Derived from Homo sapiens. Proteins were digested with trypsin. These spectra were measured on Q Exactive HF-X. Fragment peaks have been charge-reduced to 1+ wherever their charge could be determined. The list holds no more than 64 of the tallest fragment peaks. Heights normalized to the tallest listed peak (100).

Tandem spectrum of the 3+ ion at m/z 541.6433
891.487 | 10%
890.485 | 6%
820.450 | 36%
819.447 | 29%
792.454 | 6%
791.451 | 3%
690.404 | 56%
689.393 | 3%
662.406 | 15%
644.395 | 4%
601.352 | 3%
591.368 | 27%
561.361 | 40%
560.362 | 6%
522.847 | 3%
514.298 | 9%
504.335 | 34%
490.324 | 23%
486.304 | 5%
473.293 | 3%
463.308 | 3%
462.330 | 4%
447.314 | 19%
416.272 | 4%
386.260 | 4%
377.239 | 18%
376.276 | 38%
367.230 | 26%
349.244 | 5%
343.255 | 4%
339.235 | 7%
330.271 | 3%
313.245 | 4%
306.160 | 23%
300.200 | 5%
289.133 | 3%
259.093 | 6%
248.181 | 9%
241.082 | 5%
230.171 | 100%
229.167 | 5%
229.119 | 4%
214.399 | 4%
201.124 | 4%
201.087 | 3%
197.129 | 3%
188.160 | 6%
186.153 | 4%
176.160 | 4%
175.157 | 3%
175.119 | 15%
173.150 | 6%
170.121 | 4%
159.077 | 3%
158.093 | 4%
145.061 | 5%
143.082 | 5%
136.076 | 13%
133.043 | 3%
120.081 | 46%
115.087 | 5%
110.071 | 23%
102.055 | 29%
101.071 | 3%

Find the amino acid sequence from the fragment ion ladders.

The precursor, m/z 541.6433 with charge state 3+, has neutral mass 1621.908 Da.

y series from the C-terminal end, starting value H2O + H+ (19.018):
y1 376.276: +357.258 = K(+229.16)
y2 447.314: +71.038 = A
y3 504.335: +57.021 = G
y4 591.368: +87.033 = S
y5 662.406: +71.038 = A
Last y ion to whole peptide (MH+): 960.51 = a stretch that the mass alone does not identify

From a start of one proton (1.007), the b ions read from the N-terminal end:
b1 377.239: +376.232 = F with the terminal +229.16
b2 490.324: +113.085 = L/I
b3 561.361: +71.037 = A
b4 690.404: +129.043 = E
b5 819.447: +129.043 = E
b6 890.485: +71.038 = A

Across the two ladders, b 890.485 to the complement of y 662.406: 71.03 = A

For the matched peptide, (tmt)-FIAEEAAASGAK(tmt), the calculated mass is 1621.908 Da. Note that the steps do not separate L from I.

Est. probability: 99%
Peak assignments: y1 +K(tmt) at 376.276, y2 +A at 447.314, y3 +G at 504.335, y4 +S at 591.368, y5 +A at 662.406, b1 +(tmt)-F at 377.239, b2 +I at 490.324, b3 +A at 561.361, b4 +E at 690.404, b5 +E at 819.447, b6 +A at 890.485, y5-H2O at 644.395, a1 at 349.244, a2 at 462.330, a5 at 791.451, internal AA-CO at 115.087, internal AA at 143.082, internal SG at 145.061, internal AS at 159.077, internal AE at 201.087, internal EE-H2O at 241.082, internal EE at 259.093, imm E at 102.055, imm F at 120.081, whole tag at 230.171